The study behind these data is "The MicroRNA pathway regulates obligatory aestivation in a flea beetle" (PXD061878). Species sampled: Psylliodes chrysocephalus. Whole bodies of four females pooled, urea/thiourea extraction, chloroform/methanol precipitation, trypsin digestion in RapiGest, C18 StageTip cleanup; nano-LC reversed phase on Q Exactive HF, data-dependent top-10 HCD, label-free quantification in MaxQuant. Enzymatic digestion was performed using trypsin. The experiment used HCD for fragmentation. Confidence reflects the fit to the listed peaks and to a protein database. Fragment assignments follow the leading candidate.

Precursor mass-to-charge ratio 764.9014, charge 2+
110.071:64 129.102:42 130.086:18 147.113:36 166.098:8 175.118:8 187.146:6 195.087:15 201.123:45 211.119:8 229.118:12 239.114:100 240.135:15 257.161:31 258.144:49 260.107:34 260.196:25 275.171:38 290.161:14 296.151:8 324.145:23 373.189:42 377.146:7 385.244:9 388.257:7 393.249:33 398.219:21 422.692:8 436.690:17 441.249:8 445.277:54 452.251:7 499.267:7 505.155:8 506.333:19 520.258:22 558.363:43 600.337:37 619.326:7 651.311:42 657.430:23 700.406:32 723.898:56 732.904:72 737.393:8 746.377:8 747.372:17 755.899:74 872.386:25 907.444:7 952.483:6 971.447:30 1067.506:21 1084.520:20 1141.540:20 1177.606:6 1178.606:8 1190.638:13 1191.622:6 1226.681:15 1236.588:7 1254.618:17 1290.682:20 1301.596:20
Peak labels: 147.113 y1, 275.171 y2, 388.257 y3, 445.277 y4, 558.363 y5, 657.430 y6, 1177.606 y10, 1290.682 y11, 239.114 b2, 872.386 b7, 436.690 b7(2+), 971.447 b8, 1084.520 b9, 1141.540 b10, 1254.618 b11, 129.102 y1-H2O, 130.086 y1-NH3, 257.161 y2-H2O, 258.144 y2-NH3, 907.444 b8-CH4SO, 1067.506 b9-NH3, 1190.638 b11-CH4SO, 211.119 a2, 732.904 precursor-CH4SO(2+), 755.899 precursor-H2O(2+), 110.071 Imm-H, 1178.606 y10 M+1
ID: HTLC(+57.02)M(+15.99)NVVLGIQK
Conf.: secure
Intensity explained: 57%
Bond coverage: 8 of 12
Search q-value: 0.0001
Source protein: Uncharacterized protein (PSYICH_LOCUS9930, A0A9P0CXQ2)
Protein positions: 61-73
Species: Psylliodes chrysocephalus
Residues whose order the peaks leave open: H1-T2, C4-V7